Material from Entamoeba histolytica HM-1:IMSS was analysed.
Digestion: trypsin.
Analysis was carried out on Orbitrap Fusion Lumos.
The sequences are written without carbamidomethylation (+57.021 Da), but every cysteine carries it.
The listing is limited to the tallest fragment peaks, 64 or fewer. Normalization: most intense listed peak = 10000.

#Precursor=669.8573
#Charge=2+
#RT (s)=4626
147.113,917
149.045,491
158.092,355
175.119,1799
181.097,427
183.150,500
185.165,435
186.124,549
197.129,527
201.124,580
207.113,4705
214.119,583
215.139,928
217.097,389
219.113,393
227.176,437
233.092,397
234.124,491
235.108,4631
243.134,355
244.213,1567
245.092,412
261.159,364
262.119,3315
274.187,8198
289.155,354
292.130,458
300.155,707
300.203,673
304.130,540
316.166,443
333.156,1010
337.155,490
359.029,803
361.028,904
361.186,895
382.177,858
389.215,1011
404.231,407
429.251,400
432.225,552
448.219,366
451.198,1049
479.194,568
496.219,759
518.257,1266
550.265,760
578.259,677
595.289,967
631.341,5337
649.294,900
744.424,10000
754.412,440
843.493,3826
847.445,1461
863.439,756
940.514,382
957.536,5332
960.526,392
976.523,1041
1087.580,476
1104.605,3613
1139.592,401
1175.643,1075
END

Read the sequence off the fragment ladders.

Precursor record: m/z 669.8573 | charge 2+ | neutral mass 1337.700 Da.

In the y series, reading runs from the C-terminus and begins at water plus a proton (19.018):
y1 175.119: +156.101 = R
y2 274.187: +99.068 = V
y3 389.215: +115.028 = D
y4 518.257: +129.042 = E
y5 631.341: +113.084 = L/I
y6 744.424: +113.083 = L/I
y7 843.493: +99.069 = V
y8 957.536: +114.043 = N
y9 1104.605: +147.069 = F
y10 1175.643: +71.038 = A
The gap from the last y ion to the whole peptide (MH+) is 163.06, which corresponds to Y

b series, reading in from the N-terminus, initial value a proton (1.007):
b2 235.108: +234.101 = perhaps A + Y, or F + S, or H + P (order unknown)
b3 382.177: +147.069 = F
b4 496.219: +114.042 = N
b5 595.289: +99.070 = V

The peptide comes out as YAFNVILEDVR, calculated mass 1337.698 Da. The ladders do not distinguish L from I.

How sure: very high
Peak labels: y1+ 175.119, y2+ 274.187, y3+ 389.215, y4+ 518.257, y5+ 631.341, y6+ 744.424, y7+ 843.493, y8+ 957.536, y9+ 1104.605, y10+ 1175.643, b2+ 235.108, b3+ 382.177, b4+ 496.219, b5+ 595.289, y1-NH3+ 158.092, y8-NH3+ 940.514, y9-NH3+ 1087.580, b2-H2O+ 217.097, b4-NH3+ 479.194, b5-NH3+ 578.259, a2+ 207.113, int NV-CO 186.124, int NV 214.119, int LE-CO 215.139, int AF 219.113, int IL 227.176, int FN-CO 234.124, int LE 243.134, int FN 262.119, int AFN 333.156, int FNV 361.186, int AFNV 432.225